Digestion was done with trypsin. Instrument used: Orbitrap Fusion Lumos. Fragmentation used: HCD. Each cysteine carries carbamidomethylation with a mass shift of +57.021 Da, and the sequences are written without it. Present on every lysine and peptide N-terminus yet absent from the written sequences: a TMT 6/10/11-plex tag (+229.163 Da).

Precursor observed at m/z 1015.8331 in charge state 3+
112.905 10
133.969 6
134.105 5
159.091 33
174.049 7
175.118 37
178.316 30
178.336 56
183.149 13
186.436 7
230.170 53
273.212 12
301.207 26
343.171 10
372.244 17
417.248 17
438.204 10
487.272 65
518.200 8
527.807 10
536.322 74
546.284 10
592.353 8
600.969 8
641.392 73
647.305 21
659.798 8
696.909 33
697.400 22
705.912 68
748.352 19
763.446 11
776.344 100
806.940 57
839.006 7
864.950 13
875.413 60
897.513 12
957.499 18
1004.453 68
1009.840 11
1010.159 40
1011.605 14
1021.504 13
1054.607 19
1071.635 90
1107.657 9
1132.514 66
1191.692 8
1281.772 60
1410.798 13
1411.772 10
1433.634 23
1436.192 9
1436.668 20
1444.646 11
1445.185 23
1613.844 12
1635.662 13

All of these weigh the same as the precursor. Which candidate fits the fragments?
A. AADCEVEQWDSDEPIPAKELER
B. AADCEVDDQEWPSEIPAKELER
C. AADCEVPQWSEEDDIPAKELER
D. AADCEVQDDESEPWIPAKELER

A
Matching the b and y ions to the spectrum gives 22 for A, 12 for B, 12 for C and 12 for D.

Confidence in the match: 99%
Peaks accounted for: 175.12: y1+ | 417.25: y3+ | 546.28: y4+ | 1071.64: y7+ | 536.32: y7++ | 1281.77: y9+ | 641.39: y9++ | 1410.80: y10+ | 705.91: y10++ | 806.94: y12++ | 957.50: y14++ | 301.21: b1+ | 372.24: b2+ | 487.27: b3+ | 647.31: b4+ | 776.34: b5+ | 875.41: b6+ | 1004.45: b7+ | 1132.51: b8+ | 1433.63: b10+ | 1635.66: b12+ | 1436.19: b21++ | 1054.61: y7-NH3+ | 527.81: y7-NH3++ | 696.91: y10-H2O++ | 697.40: y10-NH3++ | 273.21: a1+ | 748.35: a5+ | 1009.84: p-H2O+++ | 1010.16: p-NH3+++ | 159.09: immonium W | 230.17: whole tag